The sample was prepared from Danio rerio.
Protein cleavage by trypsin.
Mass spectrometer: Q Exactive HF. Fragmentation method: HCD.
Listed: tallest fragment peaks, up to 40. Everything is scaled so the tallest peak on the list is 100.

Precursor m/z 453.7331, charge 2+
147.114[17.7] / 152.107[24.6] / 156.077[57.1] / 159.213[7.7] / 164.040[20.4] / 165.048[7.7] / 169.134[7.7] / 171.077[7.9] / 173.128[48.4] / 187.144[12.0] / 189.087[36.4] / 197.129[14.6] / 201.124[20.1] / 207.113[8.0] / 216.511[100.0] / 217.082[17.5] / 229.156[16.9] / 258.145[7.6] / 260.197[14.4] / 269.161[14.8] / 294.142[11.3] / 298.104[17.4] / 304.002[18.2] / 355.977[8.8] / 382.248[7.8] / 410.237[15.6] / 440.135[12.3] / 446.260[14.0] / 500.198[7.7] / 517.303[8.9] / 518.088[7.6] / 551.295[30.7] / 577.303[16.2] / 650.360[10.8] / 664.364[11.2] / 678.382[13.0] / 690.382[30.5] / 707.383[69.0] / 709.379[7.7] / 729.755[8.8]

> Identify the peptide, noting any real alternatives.
SELMDAIK
How sure: 99%
Alternative assignments: none

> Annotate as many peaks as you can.
  147.11 y1
  189.09 a2
  217.08 b2
  260.20 y2
  446.26 y4
  577.30 y5
  690.38 y6

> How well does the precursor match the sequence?
Theory gives m/z 453.7337; the error is then -1.3 ppm.

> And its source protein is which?
26S proteasome non-ATPase regulatory subunit 6 (psmd6, Q7ZWE5), residues 36 to 43.

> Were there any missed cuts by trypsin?
None.